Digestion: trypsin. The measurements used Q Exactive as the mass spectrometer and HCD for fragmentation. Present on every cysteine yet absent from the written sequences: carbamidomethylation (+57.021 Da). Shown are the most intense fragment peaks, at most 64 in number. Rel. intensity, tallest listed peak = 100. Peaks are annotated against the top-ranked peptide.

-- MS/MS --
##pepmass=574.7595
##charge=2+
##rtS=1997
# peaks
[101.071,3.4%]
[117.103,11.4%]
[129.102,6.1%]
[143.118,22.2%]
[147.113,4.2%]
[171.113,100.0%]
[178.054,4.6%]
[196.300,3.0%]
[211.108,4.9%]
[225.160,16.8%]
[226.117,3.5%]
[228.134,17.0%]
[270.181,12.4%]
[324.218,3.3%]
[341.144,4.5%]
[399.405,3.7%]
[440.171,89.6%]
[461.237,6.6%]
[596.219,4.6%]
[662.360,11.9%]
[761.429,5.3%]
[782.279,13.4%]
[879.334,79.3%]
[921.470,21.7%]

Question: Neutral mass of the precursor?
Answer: By the relation M = (m/z − 1.00728) × 2, M is 1147.504 Da.

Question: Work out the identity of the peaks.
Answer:
  171.113 b2
  440.171 y7²⁺
  879.334 y7
  143.118 a2
  782.279 y6
  270.181 b3
  129.102 y1-H2O
  596.219 y4
  147.113 y1

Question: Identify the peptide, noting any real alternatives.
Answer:
#1 VAVPGECCEK (99%)

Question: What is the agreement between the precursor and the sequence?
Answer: m/z (calc) = 574.7574; error = +3.7 ppm.